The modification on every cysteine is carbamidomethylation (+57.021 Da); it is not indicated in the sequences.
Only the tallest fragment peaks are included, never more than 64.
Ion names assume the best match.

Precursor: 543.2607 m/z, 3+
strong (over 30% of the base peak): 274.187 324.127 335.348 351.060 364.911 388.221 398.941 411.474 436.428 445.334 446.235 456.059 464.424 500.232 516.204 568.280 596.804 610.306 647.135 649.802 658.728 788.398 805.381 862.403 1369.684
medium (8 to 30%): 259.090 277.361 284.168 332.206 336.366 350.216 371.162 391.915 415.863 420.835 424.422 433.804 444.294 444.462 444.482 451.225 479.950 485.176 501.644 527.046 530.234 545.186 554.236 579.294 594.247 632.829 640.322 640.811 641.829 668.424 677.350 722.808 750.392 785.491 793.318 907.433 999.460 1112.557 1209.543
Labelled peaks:
mz,ion
274.187,y2 +VR
446.235,y4 +GD
805.381,y7 +EMV
862.403,y8 +G
999.460,y9 +H
500.232,y9 2+
1112.557,y10 +I
641.829,y12 2+ +AV
1369.684,y13 +S
259.090,b2 +EE
632.829,y12-H2O 2+
324.127,int(HGE)
350.216,int(VIH)
Assignment: EESAVIHGEMVGDVR
Est. probability: 99%
Other candidates: none close
Mods: none; Formula: C67H110N20O25S; Error: -4.2 ppm; Share of listed intensity explained: 29%; Bond coverage: 8 of 14; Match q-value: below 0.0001

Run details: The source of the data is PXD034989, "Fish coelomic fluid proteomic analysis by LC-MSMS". The protease here was trypsin. The data come from timsTOF Pro.